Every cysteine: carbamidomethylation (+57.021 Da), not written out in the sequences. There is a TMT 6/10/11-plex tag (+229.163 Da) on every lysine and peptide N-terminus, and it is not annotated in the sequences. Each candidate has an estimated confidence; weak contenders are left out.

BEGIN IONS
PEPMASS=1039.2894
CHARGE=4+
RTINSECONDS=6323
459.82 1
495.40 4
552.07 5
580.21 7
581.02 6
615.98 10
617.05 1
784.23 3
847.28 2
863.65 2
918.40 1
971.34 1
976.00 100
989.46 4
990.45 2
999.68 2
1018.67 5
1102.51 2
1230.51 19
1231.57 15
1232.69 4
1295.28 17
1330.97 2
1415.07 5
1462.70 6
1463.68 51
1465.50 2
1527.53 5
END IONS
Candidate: EEETEAAIGAPPAAPEGPETKPVLMPLTEGPGAEGPR [low, 60%]
Annotated peaks: 495.40 b7++, 580.21 b9++, 615.98 b10++, 847.28 b5, 918.40 b6, 976.00 y27+++, 1102.51 b8, 1230.51 b10, 1231.57 b10 13C, 1462.70 y27++

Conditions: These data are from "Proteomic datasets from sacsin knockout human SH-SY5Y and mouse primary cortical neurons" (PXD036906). The specimen is from Mus musculus. Digestion protease: trypsin. The technique used to fragment the peptides was CID. The fragment scans are low resolution (about ±0.5 m/z).